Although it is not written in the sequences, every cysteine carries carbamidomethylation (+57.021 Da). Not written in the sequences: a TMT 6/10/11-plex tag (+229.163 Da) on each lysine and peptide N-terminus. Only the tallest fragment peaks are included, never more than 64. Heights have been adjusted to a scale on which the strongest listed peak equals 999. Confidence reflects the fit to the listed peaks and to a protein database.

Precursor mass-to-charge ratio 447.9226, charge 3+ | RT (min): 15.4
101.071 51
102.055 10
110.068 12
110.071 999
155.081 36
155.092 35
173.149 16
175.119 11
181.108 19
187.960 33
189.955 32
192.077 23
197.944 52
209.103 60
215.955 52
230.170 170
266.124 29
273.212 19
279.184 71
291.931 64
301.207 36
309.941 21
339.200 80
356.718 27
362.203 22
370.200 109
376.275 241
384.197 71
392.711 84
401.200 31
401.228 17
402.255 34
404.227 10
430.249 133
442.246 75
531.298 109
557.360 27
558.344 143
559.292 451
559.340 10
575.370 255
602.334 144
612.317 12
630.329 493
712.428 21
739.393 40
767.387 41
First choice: AEEAHQAK, probability 99%
Molecular formula: C52[13C]8H98N14[15N]2O18
Monoisotopic mass: 1340.7454 Da
Mass error: +0.4 ppm
Bond coverage: 6 of 7
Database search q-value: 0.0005
Species: Rattus norvegicus
Explained peaks: imm Q at 101.07, imm E at 102.06, imm H at 110.07, int AH-CO at 181.11, int AH at 209.10, tag ion at 230.17, int HQ at 266.12, a1 at 273.21, b1 at 301.21, y4++ at 356.72, y1 at 376.28, b5++ at 384.20, a2 at 402.26, b2 at 430.25, parent-NH3+++ at 442.25, a3 at 531.30, y3-H2O at 557.36, y3-NH3 at 558.34, b3 at 559.29, y3 at 575.37, a4 at 602.33, b4-H2O at 612.32, b4 at 630.33, y4 at 712.43, a5 at 739.39, b5 at 767.39

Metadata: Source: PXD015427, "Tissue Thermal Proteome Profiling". This one is from Rattus norvegicus. Digestion was done with trypsin. How were the spectra acquired? On Q Exactive, using HCD.